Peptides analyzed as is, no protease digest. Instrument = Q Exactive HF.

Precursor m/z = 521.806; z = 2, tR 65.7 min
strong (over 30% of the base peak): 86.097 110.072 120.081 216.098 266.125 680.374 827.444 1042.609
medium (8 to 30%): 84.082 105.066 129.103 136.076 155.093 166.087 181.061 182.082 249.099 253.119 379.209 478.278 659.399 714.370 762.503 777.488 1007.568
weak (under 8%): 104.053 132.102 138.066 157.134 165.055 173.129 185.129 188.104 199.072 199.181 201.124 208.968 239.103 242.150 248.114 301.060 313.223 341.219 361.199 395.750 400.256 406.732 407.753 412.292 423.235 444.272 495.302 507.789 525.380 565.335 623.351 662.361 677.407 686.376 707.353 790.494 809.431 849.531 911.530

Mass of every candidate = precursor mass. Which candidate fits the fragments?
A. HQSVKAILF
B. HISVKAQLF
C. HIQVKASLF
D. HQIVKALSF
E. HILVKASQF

D, peptide HQIVKALSF.

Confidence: 0.99
Fragment matches: {"K-NH3 immonium": 84.08, "L/I immonium": 86.10, "H immonium": 110.07, "F immonium": 120.08, "y_1": 166.09, "b_2-H2O": 248.11, "b_2-NH3": 249.10, "y_2": 253.12, "b_2": 266.13, "int KAL": 313.22, "int QIV": 341.22, "b_3-H2O": 361.20, "b_3": 379.21, "b_7²⁺": 395.75, "int KALS": 400.26, "int IVKA": 412.29, "y_8-H2O²⁺": 444.27, "b_4": 478.28, "y_5": 565.34, "b_6-H2O": 659.40, "b_6": 677.41, "a_7": 762.50, "y_7": 777.49, "b_7": 790.49, "parent": 1042.61}